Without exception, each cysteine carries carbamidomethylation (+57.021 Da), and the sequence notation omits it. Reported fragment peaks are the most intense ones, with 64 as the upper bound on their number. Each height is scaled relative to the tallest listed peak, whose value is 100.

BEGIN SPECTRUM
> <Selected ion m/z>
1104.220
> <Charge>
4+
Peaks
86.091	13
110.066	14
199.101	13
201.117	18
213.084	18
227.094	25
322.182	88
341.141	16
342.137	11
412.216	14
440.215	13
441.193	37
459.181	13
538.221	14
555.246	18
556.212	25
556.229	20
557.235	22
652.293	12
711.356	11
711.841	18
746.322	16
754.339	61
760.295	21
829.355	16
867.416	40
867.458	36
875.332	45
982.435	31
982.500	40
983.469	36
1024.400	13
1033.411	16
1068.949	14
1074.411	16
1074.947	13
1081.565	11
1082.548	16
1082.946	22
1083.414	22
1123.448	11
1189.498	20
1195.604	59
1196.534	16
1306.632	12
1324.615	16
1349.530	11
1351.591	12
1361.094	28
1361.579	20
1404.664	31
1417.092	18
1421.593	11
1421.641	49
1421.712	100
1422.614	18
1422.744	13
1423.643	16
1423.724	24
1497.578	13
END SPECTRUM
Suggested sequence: DSDGDGRGDACKDDFDHDSVPDIDDICPENVDISETDFR (prob. 0.60)
Precursor neutral mass: 4412.851 Da
Peaks accounted for: y2 322.182 | y6 754.339 | y7 867.416 | y8 982.435 | y11 1324.615 | y12 1421.641 | b8 760.295 | b20-NH3^2 1074.411 | internal-PEN 341.141 | internal-PENV 440.215 | internal-PDID 441.193

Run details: Derived from Homo sapiens. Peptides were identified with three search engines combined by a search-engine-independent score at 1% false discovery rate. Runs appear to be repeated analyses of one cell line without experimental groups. Sample conditions: strain: TIG-120; material: dermal fibroblast cells. The enzyme used for digestion was trypsin. The experiment used TripleTOF 5600 as its mass spectrometer.